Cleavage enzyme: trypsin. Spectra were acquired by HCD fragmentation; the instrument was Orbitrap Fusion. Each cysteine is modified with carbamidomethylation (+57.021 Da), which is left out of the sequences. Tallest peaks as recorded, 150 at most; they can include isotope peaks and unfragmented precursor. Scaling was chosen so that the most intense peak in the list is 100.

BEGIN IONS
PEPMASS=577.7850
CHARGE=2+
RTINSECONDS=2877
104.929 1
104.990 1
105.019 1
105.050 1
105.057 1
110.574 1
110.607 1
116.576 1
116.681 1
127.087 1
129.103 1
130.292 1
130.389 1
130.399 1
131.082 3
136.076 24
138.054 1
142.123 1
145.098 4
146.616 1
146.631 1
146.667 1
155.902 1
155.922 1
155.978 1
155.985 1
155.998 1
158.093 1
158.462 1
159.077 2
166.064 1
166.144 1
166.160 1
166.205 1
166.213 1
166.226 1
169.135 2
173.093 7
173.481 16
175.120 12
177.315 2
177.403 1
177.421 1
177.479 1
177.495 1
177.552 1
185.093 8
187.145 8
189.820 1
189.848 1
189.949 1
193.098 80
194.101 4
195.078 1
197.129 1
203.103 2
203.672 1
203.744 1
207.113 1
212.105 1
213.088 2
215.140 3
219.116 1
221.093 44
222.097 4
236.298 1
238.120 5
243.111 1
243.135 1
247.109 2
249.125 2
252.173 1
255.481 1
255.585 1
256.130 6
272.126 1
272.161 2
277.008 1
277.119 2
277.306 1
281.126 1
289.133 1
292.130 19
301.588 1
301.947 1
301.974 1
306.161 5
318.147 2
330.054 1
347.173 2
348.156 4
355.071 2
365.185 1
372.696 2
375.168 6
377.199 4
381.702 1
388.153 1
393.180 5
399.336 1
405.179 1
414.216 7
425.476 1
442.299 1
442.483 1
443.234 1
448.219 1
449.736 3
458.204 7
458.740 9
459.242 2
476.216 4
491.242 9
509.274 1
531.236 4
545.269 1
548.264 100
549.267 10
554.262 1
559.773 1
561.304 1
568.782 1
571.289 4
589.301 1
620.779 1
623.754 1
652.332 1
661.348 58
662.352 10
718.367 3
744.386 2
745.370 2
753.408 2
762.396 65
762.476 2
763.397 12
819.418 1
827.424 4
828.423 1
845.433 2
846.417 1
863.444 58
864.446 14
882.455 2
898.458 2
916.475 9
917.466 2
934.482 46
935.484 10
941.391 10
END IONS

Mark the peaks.
y1 at 175.120, y2 at 306.161, y3 at 377.199, y4 at 491.242, y5 at 548.264, y6 at 661.348, y7 at 762.396, y7^2 at 381.702, y8 at 863.444, y9 at 934.482, b2 at 221.093, b3 at 292.130, b4 at 393.180, y1-NH3 at 158.093, y2-NH3 at 289.133, y5-NH3 at 531.236, y7-H2O at 744.386, y7-NH3 at 745.370, y7-H2O^2 at 372.696, y8-H2O at 845.433, y8-NH3 at 846.417, y9-H2O at 916.475, y9-H2O^2 at 458.740, b4-H2O at 375.168, b5-H2O at 476.216, b6-H2O at 589.301, a2 at 193.098, a4 at 365.185, prec-H2O^2 at 568.782, AT-CO internal at 145.098, AT internal at 173.093, TT-H2O internal at 185.093, TI-CO internal at 187.145, TI-H2O internal at 197.129, TT internal at 203.103, TI internal at 215.140, GNA internal at 243.111, TIG internal at 272.161, imm(Y) at 136.076, a2+i at 194.101, b2+i at 222.097, y9-H2O^2+i at 459.242, y5+i at 549.267, y6+i at 662.352, y7+i at 763.397, y8+i at 864.446, y9+i at 935.484

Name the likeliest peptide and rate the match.
GYATTIGNAMR
Probability: 99%

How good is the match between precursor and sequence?
Error in ppm: +0.4 (calculated m/z 577.7848).